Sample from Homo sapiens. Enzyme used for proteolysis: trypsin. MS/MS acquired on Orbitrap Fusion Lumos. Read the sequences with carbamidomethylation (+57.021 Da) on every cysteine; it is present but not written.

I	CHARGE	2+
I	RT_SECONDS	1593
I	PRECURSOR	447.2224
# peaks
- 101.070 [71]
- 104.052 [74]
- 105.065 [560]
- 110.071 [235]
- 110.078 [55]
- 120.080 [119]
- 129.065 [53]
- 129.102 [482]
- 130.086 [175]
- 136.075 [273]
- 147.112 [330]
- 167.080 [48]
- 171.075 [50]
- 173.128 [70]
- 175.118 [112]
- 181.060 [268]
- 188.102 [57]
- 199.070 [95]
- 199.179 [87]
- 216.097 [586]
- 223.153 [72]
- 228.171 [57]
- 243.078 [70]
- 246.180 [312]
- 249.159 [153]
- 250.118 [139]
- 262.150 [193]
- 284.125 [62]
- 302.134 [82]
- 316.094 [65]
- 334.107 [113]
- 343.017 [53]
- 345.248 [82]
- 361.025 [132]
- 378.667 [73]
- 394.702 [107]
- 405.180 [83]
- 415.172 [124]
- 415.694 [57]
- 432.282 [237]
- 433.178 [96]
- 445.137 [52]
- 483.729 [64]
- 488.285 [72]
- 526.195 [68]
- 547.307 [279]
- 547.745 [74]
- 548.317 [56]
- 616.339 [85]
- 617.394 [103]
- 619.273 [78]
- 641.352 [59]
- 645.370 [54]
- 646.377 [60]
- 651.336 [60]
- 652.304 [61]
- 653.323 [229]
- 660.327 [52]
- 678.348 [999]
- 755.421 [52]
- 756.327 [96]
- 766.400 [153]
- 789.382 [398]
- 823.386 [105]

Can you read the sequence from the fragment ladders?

The precursor ion (m/z 447.2224, charge 2+) has a neutral mass of 892.430 Da.

y fragments, read from the C-terminus, starting with one water and one proton (19.018):
y1 147.112: +128.094 = K
y2 246.180: +99.068 = V
y3 345.248: +99.068 = V
y4 432.282: +87.034 = S
y5 547.307: +115.025 = D
y6 678.348: +131.041 = M
Step from the last y ion to MH+: 215.09 = possibly N + T, or Q + S (order not shown)

Sequence with mass gaps: [215.09 Da]MDSVVK.

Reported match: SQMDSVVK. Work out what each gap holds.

Gap 215.09 -> SQ (215.091)
The peptide's calculated mass is 892.432 Da.

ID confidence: confident
Assignments: 101.07: Imm-Q, 104.05: Imm-M, 129.10: y1-H2O, 130.09: y1-NH3, 147.11: y1, 188.10: a2, 199.07: b2-NH3, 216.10: b2, 228.17: y2-H2O, 246.18: y2, 284.13: DSV-H2O internal, 302.13: DSV internal, 316.09: MDS-H2O internal, 334.11: MDS internal, 345.25: y3, 394.70: y7-H2O++, 432.28: y4, 445.14: b4-NH3, 547.31: y5, 678.35: y6, 789.38: y7-NH3